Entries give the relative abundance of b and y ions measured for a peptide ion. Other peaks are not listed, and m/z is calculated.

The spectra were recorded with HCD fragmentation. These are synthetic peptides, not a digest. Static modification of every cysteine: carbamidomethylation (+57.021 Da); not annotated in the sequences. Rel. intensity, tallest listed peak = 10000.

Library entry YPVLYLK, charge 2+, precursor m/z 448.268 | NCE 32
147.113/3943 "y1"
260.197/3601 "y2"
261.123/1295 "b2"
360.192/486 "b3"
366.736/10000 "y6++"
423.260/3877 "y3"
473.276/4038 "b4"
536.344/6860 "y4"
635.413/6069 "y5"
732.465/5923 "y6"

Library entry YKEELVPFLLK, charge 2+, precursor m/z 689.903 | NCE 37
147.113/1871 "y1"
260.197/2366 "y2"
292.166/2086 "b2"
373.281/1777 "y3"
421.208/1652 "b3"
520.349/490 "y4"
550.251/374 "b4"
608.371/886 "y10++"
617.402/10000 "y5"
663.335/376 "b5"
716.471/1487 "y6"
762.403/972 "b6"
829.555/823 "y7"
958.597/1035 "y8"
1006.524/675 "b8"
1087.640/2177 "y9"
1119.609/206 "b9"

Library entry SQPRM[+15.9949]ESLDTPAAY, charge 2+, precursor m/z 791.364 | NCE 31
182.081/2817 "y1"
216.098/4126 "b2"
253.118/3525 "y2"
313.151/829 "b3"
324.155/756 "y3"
421.208/9736 "y4"
469.252/429 "b4"
473.227/210 "b8++"
522.256/1931 "y5"
530.740/1361 "b9++"
581.264/3408 "b10++"
616.287/292 "b5"
629.790/2107 "b11++"
665.309/1658 "b12++"
700.827/561 "b13++"
745.330/996 "b6"
832.362/974 "b7"
945.446/2473 "b8"
1060.473/6958 "b9"
1161.521/10000 "b10"
1329.610/887 "b12"
1366.631/1054 "y12"
1400.647/323 "b13"